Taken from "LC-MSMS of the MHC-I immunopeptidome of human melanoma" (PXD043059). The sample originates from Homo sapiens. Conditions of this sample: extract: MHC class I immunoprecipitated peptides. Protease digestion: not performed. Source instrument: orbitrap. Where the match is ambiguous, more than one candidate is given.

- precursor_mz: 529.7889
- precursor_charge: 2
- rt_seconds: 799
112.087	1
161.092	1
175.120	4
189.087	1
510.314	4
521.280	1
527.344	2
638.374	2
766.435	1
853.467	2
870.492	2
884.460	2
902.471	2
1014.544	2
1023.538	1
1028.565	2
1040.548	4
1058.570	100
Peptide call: STSQQPVRR
Reliability: good
Monoisotopic mass: 1057.5629 Da
Precursor mass error: +0.4 ppm
Share of listed intensity explained: 92%
Bond coverage: 3 of 8
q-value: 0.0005
From protein: KAT8 regulatory NSL complex subunit 1 (KANSL1, Q7Z3B3)
Neutral mass: 1057.563 Da
Stretches of unproven order: S1-T2, S3-Q5, P6-R8
Explained peaks:
Imm-R-NH3	112.09
a2	161.09
y1	175.12
b2	189.09
y4-NH3	510.31
parent-NH3^2+	521.28
y4	527.34
y5-NH3	638.37
y6-NH3	766.44
y7-NH3	853.47
y7	870.49
b8	884.46
parent	1058.57